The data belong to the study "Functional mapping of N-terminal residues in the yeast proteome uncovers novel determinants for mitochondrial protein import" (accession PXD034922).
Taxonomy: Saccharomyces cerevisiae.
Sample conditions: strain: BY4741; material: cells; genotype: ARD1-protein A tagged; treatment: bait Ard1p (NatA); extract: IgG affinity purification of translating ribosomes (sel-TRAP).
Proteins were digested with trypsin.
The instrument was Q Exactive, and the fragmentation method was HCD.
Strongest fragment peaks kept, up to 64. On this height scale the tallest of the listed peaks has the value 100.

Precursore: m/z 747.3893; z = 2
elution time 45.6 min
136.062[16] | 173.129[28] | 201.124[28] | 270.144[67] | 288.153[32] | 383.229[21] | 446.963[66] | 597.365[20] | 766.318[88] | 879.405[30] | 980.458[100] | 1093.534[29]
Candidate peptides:
1. ISSLLTISSNEDSK [90%]
Elemental formula: C62H108N16O26 | Precursor error: +1.3 ppm | Explained intensity: 84% | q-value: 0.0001 | Species: Saccharomyces cerevisiae | Order taken from the database: I1-S2, S8-K14
Assigned peaks: {"173.129": "a2", "201.124": "b2", "270.144": "b3-H2O", "288.153": "b3", "383.229": "b4-H2O", "597.365": "b6-H2O", "766.318": "y7", "879.405": "y8", "980.458": "y9", "1093.534": "y10"}